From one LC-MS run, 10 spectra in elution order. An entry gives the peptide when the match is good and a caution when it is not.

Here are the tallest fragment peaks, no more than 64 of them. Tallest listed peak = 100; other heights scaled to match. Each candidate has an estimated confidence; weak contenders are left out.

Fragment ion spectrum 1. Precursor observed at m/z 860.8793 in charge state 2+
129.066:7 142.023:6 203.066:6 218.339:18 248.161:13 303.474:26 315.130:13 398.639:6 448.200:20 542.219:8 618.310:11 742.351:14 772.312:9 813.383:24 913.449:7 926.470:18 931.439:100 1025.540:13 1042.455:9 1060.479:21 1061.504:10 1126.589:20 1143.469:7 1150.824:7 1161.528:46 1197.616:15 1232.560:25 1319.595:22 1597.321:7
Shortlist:
  GAADSSATEPTDAVDGEK (confidence 99%)
Termini: one end was not made by the enzyme
Residues whose order the peaks leave open: G1-A2, A3-D4, P10-D12, A13-V14, D15-K18
Fragment ions: 129.066 b2; 203.066 DS internal; 315.130 b4; 448.200 y4; 542.219 b7-18; 618.310 y6; 772.312 b9-18; 931.439 y9; 1060.479 y10; 1161.528 y11; 1232.560 y12; 1319.595 y13

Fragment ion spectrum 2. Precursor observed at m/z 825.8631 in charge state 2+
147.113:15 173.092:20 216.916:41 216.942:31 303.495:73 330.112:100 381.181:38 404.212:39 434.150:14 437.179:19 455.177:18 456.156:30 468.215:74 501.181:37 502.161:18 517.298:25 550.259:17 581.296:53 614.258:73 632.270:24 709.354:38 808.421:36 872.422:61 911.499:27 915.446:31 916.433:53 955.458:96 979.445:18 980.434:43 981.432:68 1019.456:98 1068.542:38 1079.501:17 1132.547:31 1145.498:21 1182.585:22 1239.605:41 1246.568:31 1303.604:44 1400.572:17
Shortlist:
  EAM[+15.9949]GNIMYQLSSM[+31.9898]K (confidence 25%)
  EAM[+15.9949]GNIM[+31.9898]YQLSSMK (confidence 15%)
  another sequence or form (confidence 60%)
Positional isomers that this scan does not fully resolve.
Fragment ions for the first candidate: 147.113 y1; 173.092 a2; 330.112 b3-18; 501.181 b5-18; 502.161 b5-17; 614.258 b6-18; 632.270 b6; 1019.456 y8; 1132.547 y9; 1246.568 y10; 1303.604 y11

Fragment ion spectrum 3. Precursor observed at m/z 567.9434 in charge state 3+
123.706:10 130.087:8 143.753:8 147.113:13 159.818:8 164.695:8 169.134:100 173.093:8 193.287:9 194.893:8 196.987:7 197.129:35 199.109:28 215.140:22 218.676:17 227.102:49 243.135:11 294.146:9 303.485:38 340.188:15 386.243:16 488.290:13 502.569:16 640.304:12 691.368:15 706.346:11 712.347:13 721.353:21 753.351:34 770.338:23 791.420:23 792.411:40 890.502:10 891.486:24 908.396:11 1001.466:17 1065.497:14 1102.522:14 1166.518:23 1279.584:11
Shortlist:
  PVPEITSAHFEEAM[+15.9949]K (confidence 85%)
  another sequence or form (confidence 15%)
Termini: one end was not made by the enzyme
Residues whose order the peaks leave open: P1-V2, P3-E4, T6-H9, F10-A13
Fragment ions: 130.087 y1-17; 147.113 y1; 169.134 a2; 197.129 b2; 294.146 y2; 340.188 PEI internal; 502.569 y13^3; 640.304 y11^2; 721.353 y13-64^2; 753.351 y13^2; 770.338 y6; 1001.466 y9-64; 1102.522 y10-64; 1166.518 y10; 1279.584 y11

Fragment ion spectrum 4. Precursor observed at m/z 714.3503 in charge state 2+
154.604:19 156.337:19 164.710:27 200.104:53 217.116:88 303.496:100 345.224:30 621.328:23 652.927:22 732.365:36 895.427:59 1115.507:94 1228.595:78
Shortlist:
  AQLGYYANSDGLR (confidence 90%)
Termini: one end was not made by the enzyme
Residues whose order the peaks leave open: A1-Q2, G4-Y5, A7-D10, G11-R13
Fragment ions: 200.104 b2; 345.224 y3; 732.365 y7; 895.427 y8; 1115.507 y10; 1228.595 y11

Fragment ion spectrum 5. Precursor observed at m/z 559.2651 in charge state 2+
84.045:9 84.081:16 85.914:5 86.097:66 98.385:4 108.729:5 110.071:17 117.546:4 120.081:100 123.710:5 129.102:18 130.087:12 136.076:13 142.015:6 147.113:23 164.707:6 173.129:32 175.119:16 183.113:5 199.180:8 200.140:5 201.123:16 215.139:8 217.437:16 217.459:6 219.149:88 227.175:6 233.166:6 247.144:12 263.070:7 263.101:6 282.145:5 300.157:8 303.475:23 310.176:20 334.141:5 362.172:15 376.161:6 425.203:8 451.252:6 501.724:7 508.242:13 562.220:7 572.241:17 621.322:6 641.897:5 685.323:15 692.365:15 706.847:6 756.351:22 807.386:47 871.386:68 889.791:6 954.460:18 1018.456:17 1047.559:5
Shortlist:
  VFDAIM[+15.9949]N[+0.9840]YK (confidence 99%)
Residues whose order the peaks leave open: none
Fragment ions: 84.081 imm. K-17; 86.097 imm. L/I; 120.081 imm. F; 129.102 y1-18; 130.087 y1-17; 136.076 imm. Y; 147.113 y1; 219.149 a2; 247.144 b2; 263.070 M[+15.9949]N[+0.9840] internal; 263.101 FD internal; 300.157 DAI internal; 310.176 y2; 334.141 FDA internal; 362.172 b3; 425.203 y3; 508.242 y4-64; 572.241 y4; 621.322 y5-64; 685.323 y5; 692.365 y6-64; 807.386 y7-64; 871.386 y7; 954.460 y8-64; 1018.456 y8

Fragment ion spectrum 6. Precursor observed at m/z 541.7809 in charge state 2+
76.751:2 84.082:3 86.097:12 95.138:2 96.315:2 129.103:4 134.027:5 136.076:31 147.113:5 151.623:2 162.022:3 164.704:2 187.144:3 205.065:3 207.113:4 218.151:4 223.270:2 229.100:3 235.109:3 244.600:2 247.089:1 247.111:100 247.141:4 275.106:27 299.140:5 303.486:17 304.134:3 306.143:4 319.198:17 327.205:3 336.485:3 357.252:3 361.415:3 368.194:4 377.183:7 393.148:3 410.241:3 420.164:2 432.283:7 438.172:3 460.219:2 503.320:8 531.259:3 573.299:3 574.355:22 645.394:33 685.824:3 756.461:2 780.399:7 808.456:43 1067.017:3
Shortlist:
  C[+58.0055]LYAAAITAK (confidence 90%)
Fragment ions: 84.082 imm. K-17; 86.097 imm. L/I; 129.103 y1-18; 134.027 a1; 136.076 imm. Y; 147.113 y1; 207.113 YA-28 internal; 218.151 y2; 235.109 YA internal; 247.111 a2; 275.106 b2; 306.143 YAA internal; 319.198 y3; 327.205 AAAI internal; 377.183 YAAA internal; 420.164 b3-18; 432.283 y4; 438.172 b3; 503.320 y5; 574.355 y6; 645.394 y7; 808.456 y8

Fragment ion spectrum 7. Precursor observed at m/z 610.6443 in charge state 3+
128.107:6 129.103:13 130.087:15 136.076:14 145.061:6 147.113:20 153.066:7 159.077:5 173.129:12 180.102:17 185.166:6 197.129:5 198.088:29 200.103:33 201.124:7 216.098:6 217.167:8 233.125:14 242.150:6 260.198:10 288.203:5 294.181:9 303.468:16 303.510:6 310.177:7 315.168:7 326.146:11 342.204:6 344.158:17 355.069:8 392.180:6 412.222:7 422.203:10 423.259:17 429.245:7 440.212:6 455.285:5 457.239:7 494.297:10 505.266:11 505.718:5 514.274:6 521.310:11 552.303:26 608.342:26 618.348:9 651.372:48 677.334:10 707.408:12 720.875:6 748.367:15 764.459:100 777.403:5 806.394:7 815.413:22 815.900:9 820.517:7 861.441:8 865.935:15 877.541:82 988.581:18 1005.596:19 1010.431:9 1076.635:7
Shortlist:
  VTGGSLEESQLVSGVAFK and a sodium ion in place of a proton (+21.982 Da), position not fixed by the fragments (confidence 90%)
Fragment ions: 129.103 y1-18; 130.087 y1-17; 147.113 y1; 173.129 a2; 201.124 b2; 294.181 y2; 315.168 b4; 521.310 y5; 608.342 y6; 707.408 y7; 806.394 y16-18^2; 815.413 y16^2; 865.935 y17^2; 1010.431 b10

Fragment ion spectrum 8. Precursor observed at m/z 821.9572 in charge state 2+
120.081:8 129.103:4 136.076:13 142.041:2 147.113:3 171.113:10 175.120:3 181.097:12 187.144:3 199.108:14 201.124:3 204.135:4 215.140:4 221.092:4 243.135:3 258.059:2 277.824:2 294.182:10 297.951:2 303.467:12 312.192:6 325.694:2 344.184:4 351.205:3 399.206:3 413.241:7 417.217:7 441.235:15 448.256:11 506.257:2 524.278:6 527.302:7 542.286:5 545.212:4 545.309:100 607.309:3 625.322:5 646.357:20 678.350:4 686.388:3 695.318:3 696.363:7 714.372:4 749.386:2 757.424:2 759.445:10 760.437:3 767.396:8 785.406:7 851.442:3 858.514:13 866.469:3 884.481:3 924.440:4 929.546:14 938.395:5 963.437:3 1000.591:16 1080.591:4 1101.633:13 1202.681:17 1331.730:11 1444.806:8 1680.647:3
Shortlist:
  PTLETTAAVLTPPFGK (confidence 99%)
Residues whose order the peaks leave open: P1-T2
Fragment ions: 120.081 imm. F; 129.103 y1-18; 147.113 y1; 171.113 a2; 181.097 b2-18; 187.144 TL-28 internal; 199.108 b2; 204.135 y2; 215.140 TL internal; 243.135 LE internal; 294.182 b3-18; 312.192 b3; 344.184 TLE internal; 351.205 y3; 399.206 PPFG internal; 413.241 a4; 441.235 b4; 448.256 y4; 524.278 b5-18; 542.286 b5; 545.309 y5; 625.322 b6-18; 646.357 y6; 696.363 b7-18; 714.372 b7; 759.445 y7; 767.396 b8-18; 785.406 b8; 858.514 y8; 866.469 b9-18; 884.481 b9; 929.546 y9; 1000.591 y10; 1080.591 b11-18; 1101.633 y11; 1202.681 y12; 1331.730 y13; 1444.806 y14

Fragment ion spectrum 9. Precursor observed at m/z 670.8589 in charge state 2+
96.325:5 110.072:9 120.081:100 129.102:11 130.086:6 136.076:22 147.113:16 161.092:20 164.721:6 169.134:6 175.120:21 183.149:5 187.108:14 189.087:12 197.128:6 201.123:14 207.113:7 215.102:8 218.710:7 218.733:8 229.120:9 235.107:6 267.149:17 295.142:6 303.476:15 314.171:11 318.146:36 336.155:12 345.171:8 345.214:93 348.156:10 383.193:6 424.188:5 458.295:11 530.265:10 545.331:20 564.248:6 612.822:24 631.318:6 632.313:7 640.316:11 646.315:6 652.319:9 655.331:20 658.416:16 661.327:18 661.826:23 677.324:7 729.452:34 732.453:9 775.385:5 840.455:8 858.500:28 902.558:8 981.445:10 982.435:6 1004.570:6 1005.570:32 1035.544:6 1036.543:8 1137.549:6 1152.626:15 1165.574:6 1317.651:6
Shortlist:
  TSFFQ[+0.9840]ALSIPTK (confidence 99%)
Residues whose order the peaks leave open: T1-S2, P10-T11
Fragment ions: 120.081 imm. F; 129.102 y1-18; 130.086 y1-17; 147.113 y1; 161.092 a2; 189.087 b2; 201.123 LS internal; 207.113 SF-28 internal; 235.107 SF internal; 267.149 FF-28 internal; 295.142 FF internal; 314.171 Q[+0.9840]AL internal; 318.146 b3-18; 336.155 b3; 345.214 y3; 348.156 FQ[+0.9840]A internal; 424.188 FFQ[+0.9840] internal; 458.295 y4; 545.331 y5; 658.416 y6; 729.452 y7; 858.500 y8; 1005.570 y9; 1152.626 y10

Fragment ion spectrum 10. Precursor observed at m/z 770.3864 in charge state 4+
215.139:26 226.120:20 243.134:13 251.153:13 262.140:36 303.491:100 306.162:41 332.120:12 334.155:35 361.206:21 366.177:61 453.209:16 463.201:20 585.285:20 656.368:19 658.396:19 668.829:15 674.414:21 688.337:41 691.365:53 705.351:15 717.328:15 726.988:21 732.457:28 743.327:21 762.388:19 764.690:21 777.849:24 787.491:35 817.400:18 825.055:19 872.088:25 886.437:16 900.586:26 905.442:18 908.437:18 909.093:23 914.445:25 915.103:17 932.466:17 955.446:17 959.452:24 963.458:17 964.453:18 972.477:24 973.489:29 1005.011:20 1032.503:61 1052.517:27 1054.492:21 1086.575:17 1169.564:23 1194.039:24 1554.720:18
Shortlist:
  DLHSGVFGGTVHEAM[+15.9949]PDLC[+58.0055]HLLSILVDK at M+1 (confidence 90%)
Fragment ions: 262.140 y2; 361.206 y3; 366.177 b3; 453.209 b4; 656.368 y11^2; 668.829 b13^2; 674.414 y6; 777.849 b15^2; 787.491 y7; 900.586 y8; 1052.517 b11-18; 1554.720 b15

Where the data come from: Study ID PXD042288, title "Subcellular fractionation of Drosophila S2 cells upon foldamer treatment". Organism of origin: Drosophila melanogaster. Cells were separated with a subcellular protein fractionation kit with an adapted MNase step, then digested by iST with SP3. Peptides were run on nanoLC C18 with a 50-min gradient and DDA on a Q Exactive HF or Orbitrap Exploris 480. Digest: trypsin. Fragmentation by HCD; spectra measured on Q Exactive HF.